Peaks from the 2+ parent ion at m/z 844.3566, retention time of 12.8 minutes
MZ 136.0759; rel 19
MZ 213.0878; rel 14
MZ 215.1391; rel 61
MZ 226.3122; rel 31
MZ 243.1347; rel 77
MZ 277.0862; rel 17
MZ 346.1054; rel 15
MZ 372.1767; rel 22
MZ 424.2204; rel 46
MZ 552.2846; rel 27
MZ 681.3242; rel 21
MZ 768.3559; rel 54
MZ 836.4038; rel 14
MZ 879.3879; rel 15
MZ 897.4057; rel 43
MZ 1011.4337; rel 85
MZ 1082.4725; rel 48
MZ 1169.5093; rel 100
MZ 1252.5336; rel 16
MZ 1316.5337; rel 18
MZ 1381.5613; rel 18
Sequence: IEEM(ox)SANESEQGGYK - secure
Elemental formula: C68H106N18O30S; Calculated mass: 1686.7043 Da; Error: -3.3 ppm; Explained intensity: 86%; Cleavages seen: 10 of 14; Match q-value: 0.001; Residues whose order the peaks leave open: I1-E2, G12-K15
Peaks accounted for:
MZ 136.0759; rel 19; annotation Imm-Y
MZ 213.0878; rel 14; annotation n/a
MZ 215.1391; rel 61; annotation a2
MZ 226.3122; rel 31; annotation n/a
MZ 243.1347; rel 77; annotation b2
MZ 277.0862; rel 17; annotation internal EM(ox)
MZ 346.1054; rel 15; annotation n/a
MZ 372.1767; rel 22; annotation b3
MZ 424.2204; rel 46; annotation y4
MZ 552.2846; rel 27; annotation y5
MZ 681.3242; rel 21; annotation y6
MZ 768.3559; rel 54; annotation y7
MZ 836.4038; rel 14; annotation n/a
MZ 879.3879; rel 15; annotation y8-H2O
MZ 897.4057; rel 43; annotation y8
MZ 1011.4337; rel 85; annotation y9
MZ 1082.4725; rel 48; annotation y10
MZ 1169.5093; rel 100; annotation y11
MZ 1252.5336; rel 16; annotation n/a
MZ 1316.5337; rel 18; annotation y12
MZ 1381.5613; rel 18; annotation n/a

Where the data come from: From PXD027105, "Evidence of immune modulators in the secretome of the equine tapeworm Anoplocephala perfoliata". Adult equine tapeworms were maintained in vitro and their secretome was fractionated by size exclusion chromatography into extracellular vesicles (EVs) and EV-depleted excretory-secretory products (ESP). Proteomics profiled whole EVs, trypsin-shaved EV surface proteins and EV-depleted ESP to identify putative immune modulators, searched against a new de novo transcriptome. The enzyme used for digestion was trypsin. Note that the instrument was Q Exactive HF.